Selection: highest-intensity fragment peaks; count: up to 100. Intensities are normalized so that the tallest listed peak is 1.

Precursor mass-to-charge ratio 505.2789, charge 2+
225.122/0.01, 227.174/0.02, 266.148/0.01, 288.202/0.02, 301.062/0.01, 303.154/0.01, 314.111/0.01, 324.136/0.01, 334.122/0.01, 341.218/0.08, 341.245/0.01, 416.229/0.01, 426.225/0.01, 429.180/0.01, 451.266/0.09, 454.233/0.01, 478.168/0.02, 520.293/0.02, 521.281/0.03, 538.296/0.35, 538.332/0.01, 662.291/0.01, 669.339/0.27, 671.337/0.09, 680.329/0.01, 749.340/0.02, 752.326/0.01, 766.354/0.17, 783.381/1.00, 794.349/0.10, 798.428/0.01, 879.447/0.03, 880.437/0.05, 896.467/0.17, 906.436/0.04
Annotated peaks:
mz,ion
288.202,y2 +LR
451.266,y3 +Y
538.296,y4 +S
669.339,y5 +M
783.381,y6 +N
896.467,y7 +L
227.174,b2 +LL
341.218,b3 +N
520.293,y4-H2O
766.354,y6-NH3
879.447,y7-NH3
Peptide call: LLNMSYLR, very high, 99%
Elemental formula: C45H76N12O12S | Theoretical neutral mass: 1008.5426 Da | Backbone bonds with an ion: 6 of 7 | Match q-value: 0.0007 | Protein: SusC-like TonB-dependent receptor (Fjoh_4814, A5FAF5) | Protein positions: 1017-1024 | Organism: Flavobacterium johnsoniae | Specificity: one end was not made by the enzyme | Order not fixed by the main ion series: L7-R8

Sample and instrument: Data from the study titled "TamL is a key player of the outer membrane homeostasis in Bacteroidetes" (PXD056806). Sample from Flavobacterium johnsoniae. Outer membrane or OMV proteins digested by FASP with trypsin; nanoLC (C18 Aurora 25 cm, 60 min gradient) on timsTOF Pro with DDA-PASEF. The sample: medium: CYE medium. The protein sample was treated with trypsin for digestion. The mass spectrometer used for acquisition was timsTOF Pro.